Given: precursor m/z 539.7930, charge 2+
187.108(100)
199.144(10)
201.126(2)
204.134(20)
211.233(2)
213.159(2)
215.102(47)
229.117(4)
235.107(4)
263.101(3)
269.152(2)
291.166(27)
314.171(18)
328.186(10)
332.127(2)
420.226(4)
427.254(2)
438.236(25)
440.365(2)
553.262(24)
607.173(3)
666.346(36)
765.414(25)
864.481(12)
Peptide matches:
1. DVVVLDFSGK (0.99)
Calculated mass: 1077.5706 Da
Mass error: +0.8 ppm
Intensity explained: 97%
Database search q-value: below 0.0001
Peaks accounted for: {"187.11": "a2", "199.14": "VV internal", "204.13": "y2", "213.16": "VL internal", "215.10": "b2", "229.12": "LD internal", "235.11": "FS internal", "263.10": "DF internal", "291.17": "y3", "314.17": "b3", "328.19": "VLD internal", "420.23": "y4-H2O", "427.25": "VVLD internal", "438.24": "y4", "553.26": "y5", "666.35": "y6", "765.41": "y7", "864.48": "y8"}

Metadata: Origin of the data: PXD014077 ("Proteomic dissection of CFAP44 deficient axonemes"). Species: Leishmania mexicana MHOM/GT/2001/U1103. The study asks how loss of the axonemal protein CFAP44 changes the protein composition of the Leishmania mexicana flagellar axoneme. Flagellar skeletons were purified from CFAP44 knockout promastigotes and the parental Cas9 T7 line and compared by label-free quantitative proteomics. Sample details: strain: MHOM/GT/2001/U1103 Cas9 T7; material: flagellar skeletons (axonemes) of promastigotes; genotype: parental (Cas9 T7); extract: detergent- and salt-insoluble flagellar skeleton fraction. The protein sample was treated with trypsin for digestion. Mass spectrometer: Q Exactive. Fragmentation method: HCD.